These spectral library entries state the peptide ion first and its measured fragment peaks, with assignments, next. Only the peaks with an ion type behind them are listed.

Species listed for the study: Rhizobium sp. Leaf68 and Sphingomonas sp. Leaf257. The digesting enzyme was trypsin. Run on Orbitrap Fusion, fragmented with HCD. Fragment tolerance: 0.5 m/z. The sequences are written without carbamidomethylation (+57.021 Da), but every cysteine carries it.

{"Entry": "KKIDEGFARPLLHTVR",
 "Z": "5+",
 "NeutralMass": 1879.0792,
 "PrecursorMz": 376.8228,
 "moz": [110.22, 120.13, 129.14, 158.13, 175.12, 239.09, 240.19, 274.18, 307.87, 357.23, 358.17, 512.31, 513.34, 523.25, 532.00, 605.58, 614.46, 625.43, 634.08, 698.56, 835.52],
 "abundance": [61, 100, 57, 19, 81, 15, 29, 45, 16, 16, 24, 50, 15, 43, 43, 19, 19, 20, 47, 23, 18],
 "assignment": ["imm(H)", "imm(F)", "b(2)^2", "y(1)-17", "y(1)", "b(2)-18", "b(2)-17", "y(2)", "b(5)^2", "y(3)-18", "y(3)-17", "y(4)", "y(4)+i", "b(9)^2", "y(9)^2", "y(10)^2", "b(5)", "y(5)", "y(11)^2", "y(12)^2", "y(7)"]}
Posterior probability: 0.99

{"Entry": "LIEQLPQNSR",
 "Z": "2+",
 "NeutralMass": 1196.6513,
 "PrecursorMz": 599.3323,
 "moz": [175.10, 199.18, 227.16, 262.08, 301.19, 356.20, 376.23, 456.31, 466.21, 484.30, 504.36, 580.30, 584.27, 714.42, 715.42, 825.46, 842.46, 843.40, 953.50, 954.44, 971.51, 972.57],
 "abundance": [14, 100, 39, 6, 26, 10, 7, 4, 4, 22, 7, 3, 11, 43, 5, 8, 30, 7, 4, 5, 52, 9],
 "assignment": ["y(1)", "a(2)", "b(2)", "y(2)", "y(5)^2", "b(3)", "y(3)", "a(4)", "b(4)-18", "b(4)", "y(4)", "b(5)-17", "y(5)-17", "y(6)", "y(6)+i", "y(7)-17", "y(7)", "y(7)+i", "y(8)-18", "y(8)-17", "y(8)", "y(8)+i"]}
Posterior probability: 0.99

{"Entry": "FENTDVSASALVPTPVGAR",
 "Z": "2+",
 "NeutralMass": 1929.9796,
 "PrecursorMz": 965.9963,
 "moz": [175.07, 249.11, 277.12, 303.20, 373.16, 391.17, 474.23, 492.12, 499.28, 500.24, 589.25, 600.39, 607.28, 608.30, 679.41, 680.40, 688.29, 689.34, 690.48, 697.43, 698.41, 706.36, 775.36, 776.42, 796.54, 797.50, 909.58, 910.56, 980.59, 981.59, 1067.64, 1068.65],
 "abundance": [3, 5, 9, 7, 2, 4, 3, 4, 11, 4, 4, 3, 8, 3, 3, 5, 3, 5, 2, 100, 42, 3, 2, 3, 27, 13, 15, 7, 6, 4, 8, 6],
 "assignment": ["y(1)", "a(2)", "b(2)", "y(3)", "b(3)-18", "b(3)", "b(4)-18", "b(4)", "y(5)", "y(5)+i", "b(5)-18", "y(6)", "b(5)", "b(5)+i", "y(7)-18", "y(7)-17", "b(6)-18", "b(6)-17", "b(6)-17+i", "y(7)", "y(7)+i", "b(6)", "b(7)-18", "b(7)-17", "y(8)", "y(8)+i", "y(9)", "y(9)+i", "y(10)", "y(10)+i", "y(11)", "y(11)+i"]}
Posterior probability: 0.99

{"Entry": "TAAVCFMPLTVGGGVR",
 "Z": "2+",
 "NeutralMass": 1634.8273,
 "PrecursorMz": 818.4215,
 "moz": [120.04, 173.06, 175.13, 244.10, 315.18, 325.16, 331.11, 343.21, 445.26, 446.14, 503.27, 632.24, 645.37, 646.47, 650.31, 758.47, 855.54, 856.52, 986.60, 987.64, 1133.66, 1134.64],
 "abundance": [4, 22, 5, 60, 16, 6, 8, 11, 20, 4, 4, 6, 9, 4, 4, 4, 100, 26, 25, 10, 8, 4],
 "assignment": ["imm(F)", "b(2)", "y(1)", "b(3)", "a(4)", "b(4)-18", "y(3)", "b(4)", "y(5)", "y(5)+i", "b(5)", "b(6)-18", "y(7)", "y(7)+i", "b(6)", "y(8)", "y(9)", "y(9)+i", "y(10)", "y(10)+i", "y(11)", "y(11)+i"]}
Posterior probability: 0.99

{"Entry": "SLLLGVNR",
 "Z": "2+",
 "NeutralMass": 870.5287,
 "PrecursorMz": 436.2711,
 "moz": [157.08, 173.12, 175.11, 201.10, 272.15, 289.24, 296.23, 314.24, 371.18, 388.27, 428.25, 445.25, 446.20, 541.36, 558.36, 559.33, 654.47, 671.43, 672.39],
 "abundance": [9, 100, 13, 62, 10, 4, 4, 20, 2, 5, 6, 97, 7, 6, 84, 7, 4, 63, 8],
 "assignment": ["y(1)-18", "a(2)", "y(1)", "b(2)", "y(2)-17", "y(2)", "b(3)-18", "b(3)", "y(3)-17", "y(3)", "y(4)-17", "y(4)", "y(4)+i", "y(5)-17", "y(5)", "y(5)+i", "y(6)-17", "y(6)", "y(6)+i"]}
Posterior probability: 0.99

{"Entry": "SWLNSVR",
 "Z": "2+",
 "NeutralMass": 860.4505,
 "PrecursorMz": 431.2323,
 "moz": [158.01, 159.07, 175.11, 246.13, 256.10, 274.09, 344.19, 361.22, 362.26, 458.25, 475.26, 476.30, 588.36, 589.36],
 "abundance": [5, 7, 12, 60, 3, 37, 3, 7, 1, 5, 41, 3, 100, 9],
 "assignment": ["y(1)-17", "imm(W)", "y(1)", "a(2)", "b(2)-18", "b(2) or y(2)", "y(3)-17", "y(3)", "y(3)+i", "y(4)-17", "y(4)", "y(4)+i", "y(5)", "y(5)+i"]}
Posterior probability: 0.99